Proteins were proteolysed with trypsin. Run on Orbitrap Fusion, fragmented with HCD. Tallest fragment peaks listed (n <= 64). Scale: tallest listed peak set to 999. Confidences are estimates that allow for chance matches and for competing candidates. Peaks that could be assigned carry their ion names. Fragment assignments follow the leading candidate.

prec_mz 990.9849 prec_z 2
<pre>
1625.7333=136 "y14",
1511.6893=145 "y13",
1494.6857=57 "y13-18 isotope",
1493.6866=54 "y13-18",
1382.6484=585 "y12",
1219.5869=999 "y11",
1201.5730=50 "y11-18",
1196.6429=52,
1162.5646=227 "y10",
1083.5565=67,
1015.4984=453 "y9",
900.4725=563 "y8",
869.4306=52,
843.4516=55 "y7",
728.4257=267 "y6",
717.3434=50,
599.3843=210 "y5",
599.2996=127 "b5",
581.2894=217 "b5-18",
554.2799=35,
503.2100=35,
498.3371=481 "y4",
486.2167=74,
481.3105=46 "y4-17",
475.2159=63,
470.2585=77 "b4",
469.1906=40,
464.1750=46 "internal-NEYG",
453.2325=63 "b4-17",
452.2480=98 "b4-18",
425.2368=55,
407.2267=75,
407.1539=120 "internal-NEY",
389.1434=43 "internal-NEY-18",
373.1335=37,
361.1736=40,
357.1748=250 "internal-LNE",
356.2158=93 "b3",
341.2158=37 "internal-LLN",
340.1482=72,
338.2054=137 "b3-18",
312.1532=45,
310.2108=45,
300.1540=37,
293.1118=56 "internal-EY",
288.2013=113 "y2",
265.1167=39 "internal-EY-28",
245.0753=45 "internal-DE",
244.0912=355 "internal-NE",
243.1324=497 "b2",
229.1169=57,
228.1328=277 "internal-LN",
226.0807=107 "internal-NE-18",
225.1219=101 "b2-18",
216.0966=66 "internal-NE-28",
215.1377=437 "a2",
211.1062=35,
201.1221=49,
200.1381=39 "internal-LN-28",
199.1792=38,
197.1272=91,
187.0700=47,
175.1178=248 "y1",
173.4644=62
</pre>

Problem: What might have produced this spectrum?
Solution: ELLNEYGFDGDETPIIR
Confidence in the match: near certain, 99%

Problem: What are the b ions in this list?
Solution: b2, b3, b4 and b5.

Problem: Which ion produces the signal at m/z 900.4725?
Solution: Ion: y8. m/z: 900.4725. Corresponds to the last 8 residues (GDETPIIR), charge 1+.

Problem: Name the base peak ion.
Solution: m/z 1219.5869 is labelled y11, which refers to the last 11 residues (GFDGDETPIIR), charge 1+.

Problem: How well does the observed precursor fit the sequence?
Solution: Referenced to the computed m/z of 990.9811, the error is +3.8 ppm.